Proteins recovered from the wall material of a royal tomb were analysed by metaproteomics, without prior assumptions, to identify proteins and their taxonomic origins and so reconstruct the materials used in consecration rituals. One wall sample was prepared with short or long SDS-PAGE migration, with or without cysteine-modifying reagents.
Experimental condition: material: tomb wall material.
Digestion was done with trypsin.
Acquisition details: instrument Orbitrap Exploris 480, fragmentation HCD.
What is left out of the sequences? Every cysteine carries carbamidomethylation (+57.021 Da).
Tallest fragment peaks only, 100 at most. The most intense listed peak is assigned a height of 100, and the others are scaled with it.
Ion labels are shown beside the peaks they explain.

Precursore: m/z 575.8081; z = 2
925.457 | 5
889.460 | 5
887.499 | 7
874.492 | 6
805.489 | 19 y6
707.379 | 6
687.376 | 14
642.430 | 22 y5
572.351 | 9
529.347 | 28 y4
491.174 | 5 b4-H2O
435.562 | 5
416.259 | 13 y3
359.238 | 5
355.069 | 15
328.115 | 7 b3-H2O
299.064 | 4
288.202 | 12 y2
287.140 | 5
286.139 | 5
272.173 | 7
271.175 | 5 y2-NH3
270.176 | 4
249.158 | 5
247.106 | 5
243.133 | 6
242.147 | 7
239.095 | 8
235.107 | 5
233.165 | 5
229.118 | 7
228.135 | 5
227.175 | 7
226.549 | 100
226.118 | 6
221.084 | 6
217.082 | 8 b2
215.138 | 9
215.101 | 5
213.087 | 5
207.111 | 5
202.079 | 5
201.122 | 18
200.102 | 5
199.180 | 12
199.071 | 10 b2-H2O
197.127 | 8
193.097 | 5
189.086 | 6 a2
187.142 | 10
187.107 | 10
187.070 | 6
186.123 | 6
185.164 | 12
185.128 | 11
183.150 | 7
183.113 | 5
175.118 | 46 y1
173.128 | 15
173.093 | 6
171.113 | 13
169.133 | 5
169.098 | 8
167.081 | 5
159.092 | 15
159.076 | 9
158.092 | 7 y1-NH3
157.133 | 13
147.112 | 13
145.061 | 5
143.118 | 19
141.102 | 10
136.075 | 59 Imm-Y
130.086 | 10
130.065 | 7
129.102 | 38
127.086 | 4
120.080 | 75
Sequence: ESEYLLQLR (prob. 99%)
PTMs: none; Molecular formula: C51H83N13O17; Monoisotopic mass: 1149.6030 Da; Explained intensity: 26%; Bonds covered: 7 of 8; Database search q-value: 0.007